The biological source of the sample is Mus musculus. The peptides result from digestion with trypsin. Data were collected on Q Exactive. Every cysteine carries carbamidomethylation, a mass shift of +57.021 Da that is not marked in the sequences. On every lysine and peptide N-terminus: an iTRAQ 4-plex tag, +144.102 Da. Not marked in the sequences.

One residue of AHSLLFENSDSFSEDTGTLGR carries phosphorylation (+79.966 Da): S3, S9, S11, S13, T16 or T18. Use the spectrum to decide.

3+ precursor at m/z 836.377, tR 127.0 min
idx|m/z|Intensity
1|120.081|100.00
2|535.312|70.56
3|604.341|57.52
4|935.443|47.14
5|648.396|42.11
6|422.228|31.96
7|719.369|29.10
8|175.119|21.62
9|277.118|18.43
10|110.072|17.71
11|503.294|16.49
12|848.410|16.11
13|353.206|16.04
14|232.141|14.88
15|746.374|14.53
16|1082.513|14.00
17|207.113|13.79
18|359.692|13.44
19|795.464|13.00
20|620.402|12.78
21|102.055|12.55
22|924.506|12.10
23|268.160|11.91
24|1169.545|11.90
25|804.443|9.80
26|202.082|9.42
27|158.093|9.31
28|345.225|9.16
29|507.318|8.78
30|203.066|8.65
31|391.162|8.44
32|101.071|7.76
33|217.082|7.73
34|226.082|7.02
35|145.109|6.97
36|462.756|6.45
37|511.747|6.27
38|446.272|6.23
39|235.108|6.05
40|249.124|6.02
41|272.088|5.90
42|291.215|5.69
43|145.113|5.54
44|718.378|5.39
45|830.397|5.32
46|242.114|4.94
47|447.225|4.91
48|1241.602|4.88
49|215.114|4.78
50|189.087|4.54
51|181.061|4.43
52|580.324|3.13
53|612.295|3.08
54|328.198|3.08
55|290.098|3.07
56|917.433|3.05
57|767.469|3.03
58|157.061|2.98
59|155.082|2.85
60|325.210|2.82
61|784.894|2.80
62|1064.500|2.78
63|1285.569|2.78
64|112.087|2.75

The ion evidence from b6++ at 447.225, b7++ at 511.747 and b5+ at 746.374 matches a modified S3 and not a modification on S9. S3 accounts for b7++ at 511.747, b5+ at 746.374 and y11+ at 1169.545, which S11 cannot do. A fit to b5+ at 746.374, y9+ at 935.443 and y10+ at 1082.513 is obtained with S3 and not with S13. Modified at S3: AHS[Phospho]LLFENSDSFSEDTGTLGR.

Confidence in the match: high, 99%
Fragment assignments:
175.12,y1+
232.14,y2+
345.23,y3+
446.27,y4+
503.29,y5+
604.34,y6+
719.37,y7+
848.41,y8+
935.44,y9+
1082.51,y10+
1169.55,y11+
353.21,b2+
746.37,b5+
447.23,b6++
511.75,b7++
158.09,y1-NH3+
215.11,y2-NH3+
328.20,y3-NH3+
830.40,y8-H2O+
917.43,y9-H2O+
1064.50,y10-H2O+
422.23,b3-H3PO4+
535.31,b4-H3PO4+
268.16,b4-H3PO4++
648.40,b5-H3PO4+
795.46,b6-H3PO4+
924.51,b7-H3PO4+
462.76,b7-H3PO4++
325.21,a2+
718.38,a5+
189.09,SE-CO internal
202.08,NS internal
203.07,SD internal
207.11,SF-CO internal
217.08,SE internal
235.11,SF internal
249.12,FE-CO internal
272.09,SDS-H2O internal
277.12,FE internal
290.10,SDS internal
391.16,FEN internal
102.06,imm(E)
110.07,imm(H)
112.09,imm(R-NH3)
120.08,imm(F)
145.11,cleaved tag